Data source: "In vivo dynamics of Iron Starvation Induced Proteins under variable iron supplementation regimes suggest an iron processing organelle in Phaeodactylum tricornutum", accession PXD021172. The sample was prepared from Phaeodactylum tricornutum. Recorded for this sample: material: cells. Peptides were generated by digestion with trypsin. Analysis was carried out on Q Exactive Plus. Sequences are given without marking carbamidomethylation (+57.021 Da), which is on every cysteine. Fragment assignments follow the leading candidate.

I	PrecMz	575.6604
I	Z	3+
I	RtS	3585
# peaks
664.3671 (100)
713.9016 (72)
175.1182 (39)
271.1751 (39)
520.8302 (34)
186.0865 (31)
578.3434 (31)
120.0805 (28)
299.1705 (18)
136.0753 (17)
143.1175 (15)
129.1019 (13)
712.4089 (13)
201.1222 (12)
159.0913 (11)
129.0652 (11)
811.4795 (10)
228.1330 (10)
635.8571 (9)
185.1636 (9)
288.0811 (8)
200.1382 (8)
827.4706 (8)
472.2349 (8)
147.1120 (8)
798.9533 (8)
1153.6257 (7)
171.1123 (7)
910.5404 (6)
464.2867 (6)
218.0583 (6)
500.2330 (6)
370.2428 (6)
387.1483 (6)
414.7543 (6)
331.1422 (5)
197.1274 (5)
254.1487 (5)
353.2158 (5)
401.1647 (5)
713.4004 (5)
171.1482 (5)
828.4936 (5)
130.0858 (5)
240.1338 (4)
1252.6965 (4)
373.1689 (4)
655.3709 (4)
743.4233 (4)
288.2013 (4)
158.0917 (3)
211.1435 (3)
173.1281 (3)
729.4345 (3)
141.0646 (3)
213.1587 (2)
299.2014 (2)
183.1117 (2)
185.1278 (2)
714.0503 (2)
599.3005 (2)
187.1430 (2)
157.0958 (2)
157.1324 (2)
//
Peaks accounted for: y1 +R 175.1182, y6 729.4345, y7 +V 828.4936, y7²⁺ 414.7543, y8²⁺ +V 464.2867, y9²⁺ +I 520.8302, y10²⁺ +D 578.3434, y11²⁺ +D 635.8571, y12²⁺ +G 664.3671, y13²⁺ +V 713.9016, y15²⁺ +GL 798.9533, y16²⁺ +G 827.4706, b2 +AG 129.0652, b3 +G 186.0865, b4 +L 299.1705, y6-NH3 712.4089, y7-NH3 811.4795, y8-NH3 910.5404, y11-H2O 1252.6965, a3 158.0917, a4 271.1751, internal VG-CO 129.1019, internal GL-CO 143.1175, internal VG 157.0958, internal GL 171.1123, internal LV-CO 185.1636, internal LV 213.1587, internal GGL 228.1330, internal GDD 288.0811, internal VGDD 387.1483, internal GDDI 401.1647
Peptide: AGGLVGDDIVVGIIRDR
Match probability: 0.99
Share of listed intensity explained: 73%
Species: Phaeodactylum tricornutum
Precursor neutral mass: 1723.959 Da
Residues whose order the peaks leave open: G12-D16